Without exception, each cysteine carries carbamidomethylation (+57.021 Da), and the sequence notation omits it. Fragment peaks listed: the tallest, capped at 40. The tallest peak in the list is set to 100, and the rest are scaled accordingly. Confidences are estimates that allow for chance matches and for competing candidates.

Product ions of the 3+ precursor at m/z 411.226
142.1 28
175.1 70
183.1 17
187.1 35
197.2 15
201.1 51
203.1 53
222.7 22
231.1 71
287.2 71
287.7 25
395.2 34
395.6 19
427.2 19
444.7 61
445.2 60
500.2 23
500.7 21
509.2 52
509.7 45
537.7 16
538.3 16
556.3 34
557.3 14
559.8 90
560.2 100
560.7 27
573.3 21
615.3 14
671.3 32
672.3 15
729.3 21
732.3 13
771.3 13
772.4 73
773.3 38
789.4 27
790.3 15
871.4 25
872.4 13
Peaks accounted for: 175.1 -> y1, 772.4 -> y7, 201.1 -> b2, 573.3 -> b6, 287.2 -> b6^2+, 500.7 -> b10^2+, 183.1 -> b2-18, 773.3 -> y7 isotope
Best candidate: SLDSGLDKALGR (prob. 0.90)
Modifications: none; Elemental formula: C51H90N16O19; Calculated monoisotopic mass: 1230.6568 Da; Intensity explained: 26%; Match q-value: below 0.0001; Protein: Flavin reductase-like, FMN-binding (Tery_0302, Q119P3); Protein positions: 417-428; Neutral mass: 1230.656 Da

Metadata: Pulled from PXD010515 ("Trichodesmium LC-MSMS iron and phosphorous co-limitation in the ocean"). The material is from Trichodesmium erythraeum IMS101. Conditions of this sample: strain: IMS101. Protease: trypsin. Spectrometer: Orbitrap Fusion. MS2 resolution: low (0.5 m/z tolerance).